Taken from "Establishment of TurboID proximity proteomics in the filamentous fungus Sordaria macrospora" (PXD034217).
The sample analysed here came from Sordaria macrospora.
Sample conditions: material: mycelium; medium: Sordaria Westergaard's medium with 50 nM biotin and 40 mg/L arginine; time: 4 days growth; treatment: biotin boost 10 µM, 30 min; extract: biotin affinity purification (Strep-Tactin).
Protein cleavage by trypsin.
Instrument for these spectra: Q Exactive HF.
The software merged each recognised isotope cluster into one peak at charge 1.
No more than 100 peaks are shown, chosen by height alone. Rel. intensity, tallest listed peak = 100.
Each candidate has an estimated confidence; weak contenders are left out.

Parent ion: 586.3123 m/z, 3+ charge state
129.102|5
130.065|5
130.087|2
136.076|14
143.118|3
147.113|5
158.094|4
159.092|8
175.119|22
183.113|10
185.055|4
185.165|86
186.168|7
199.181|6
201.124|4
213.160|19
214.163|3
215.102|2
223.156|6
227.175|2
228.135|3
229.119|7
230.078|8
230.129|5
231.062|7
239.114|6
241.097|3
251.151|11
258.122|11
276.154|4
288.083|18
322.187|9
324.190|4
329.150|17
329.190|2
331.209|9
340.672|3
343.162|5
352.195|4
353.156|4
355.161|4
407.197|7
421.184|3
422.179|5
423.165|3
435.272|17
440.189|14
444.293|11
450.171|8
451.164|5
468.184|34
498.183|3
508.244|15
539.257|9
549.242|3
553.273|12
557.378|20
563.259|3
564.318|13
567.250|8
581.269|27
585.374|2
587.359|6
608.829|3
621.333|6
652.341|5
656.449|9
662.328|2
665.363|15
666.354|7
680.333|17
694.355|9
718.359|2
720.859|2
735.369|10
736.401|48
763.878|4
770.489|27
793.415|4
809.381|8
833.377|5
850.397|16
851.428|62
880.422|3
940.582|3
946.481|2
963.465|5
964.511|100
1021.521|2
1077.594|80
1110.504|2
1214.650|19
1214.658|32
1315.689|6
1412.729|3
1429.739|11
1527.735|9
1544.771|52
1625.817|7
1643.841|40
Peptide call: IVDNTHLLDATEIFR
Match confidence: 99%
Molecular formula: C78H125N21O25 | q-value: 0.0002 | Protein's organism: Sordaria macrospora
Assignments:
* 175.12 = y1+ +R
* 322.19 = y2+ +F
* 435.27 = y3+ +I
* 564.32 = y4+ +E
* 665.36 = y5+ +T
* 736.40 = y6+ +A
* 851.43 = y7+ +D
* 964.51 = y8+ +L
* 1077.59 = y9+ +L
* 1214.65 = y10+ +H
* 1315.69 = y11+ +T
* 1429.74 = y12+ +N
* 1544.77 = y13+ +D
* 1643.84 = y14+ +V
* 213.16 = b2+ +IV
* 680.33 = b6+
* 340.67 = b6++
* 793.42 = b7+ +L
* 1021.52 = b9+ +LD
* 158.09 = y1-NH3+
* 1412.73 = y12-NH3+
* 1527.74 = y13-NH3+
* 763.88 = y13-H2O++
* 1625.82 = y14-H2O+
* 662.33 = b6-H2O+
* 185.17 = a2+
* 652.34 = a6+
* 199.18 = internal-LL-CO
* 201.12 = internal-LD-CO
* 215.10 = internal-VD
* 223.16 = internal-HL-CO
* 227.18 = internal-LL
* 229.12 = internal-LD
* 230.08 = internal-DN
* 239.11 = internal-TH
* 251.15 = internal-HL
* 352.20 = internal-THL
* 353.16 = internal-NTH
* 468.18 = internal-DNTH
* 186.17 = a2+ 13C
* 214.16 = b2+ 13C